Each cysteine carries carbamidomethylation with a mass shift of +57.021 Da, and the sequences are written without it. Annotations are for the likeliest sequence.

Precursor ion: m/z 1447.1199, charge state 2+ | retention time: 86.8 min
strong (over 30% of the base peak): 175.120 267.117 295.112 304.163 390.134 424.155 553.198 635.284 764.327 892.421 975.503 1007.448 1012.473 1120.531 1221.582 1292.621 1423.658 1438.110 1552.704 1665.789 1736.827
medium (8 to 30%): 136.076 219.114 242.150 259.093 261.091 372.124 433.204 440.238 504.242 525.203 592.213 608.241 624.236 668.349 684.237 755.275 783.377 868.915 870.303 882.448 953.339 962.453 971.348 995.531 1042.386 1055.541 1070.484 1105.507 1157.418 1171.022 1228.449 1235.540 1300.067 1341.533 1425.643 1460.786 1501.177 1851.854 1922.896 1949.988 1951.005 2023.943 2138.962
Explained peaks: Imm-Y at 136.076; y1 at 175.120; EE internal at 259.093; ME internal at 261.091; a2 at 267.117; b2 at 295.112; y2 at 304.163; MEE-H2O internal at 372.124; MEE internal at 390.134; b3 at 424.155; y3 at 433.204; y4 at 504.242; a4 at 525.203; b4 at 553.198; y5 at 635.284; b5 at 684.237; b6 at 755.275; y6 at 764.327; y15++ at 868.915; b7 at 870.303; y7 at 892.421; b8-H2O at 953.339; b8 at 971.348; y8 at 1007.448; y18++ at 1012.473; b9 at 1042.386; y20++ at 1105.507; y9 at 1120.531; b10 at 1157.418; y21++ at 1171.022; y10 at 1221.582; b11 at 1228.449; y22++ at 1235.540; y11 at 1292.621; y23++ at 1300.067; b12 at 1341.533; y12 at 1423.658; precursor-H2O++ at 1438.110; y13 at 1552.704; y14 at 1665.789; y15 at 1736.827; y16 at 1851.854; y17 at 1922.896; y18 at 2023.943; y19 at 2138.962
Peptide matches:
1. YMEEMADTADAIEMATLDKEMAEER - 0.99
PTMs: none
Formula: C118H189N29O47S4
Intensity explained: 81%
Bond coverage: 23 of 24
Protein: Dynactin subunit 1 (DCTN1, Q14203)
Position in protein: 293-317
Protein's organism: Homo sapiens
Measured neutral mass: 2892.225 Da
Order taken from the database: Y1-M2

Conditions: Organism(s): Homo sapiens. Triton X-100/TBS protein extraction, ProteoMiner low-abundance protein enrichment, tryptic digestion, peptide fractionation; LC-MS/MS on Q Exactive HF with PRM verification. The digesting enzyme was trypsin. Fragment ions were generated by HCD.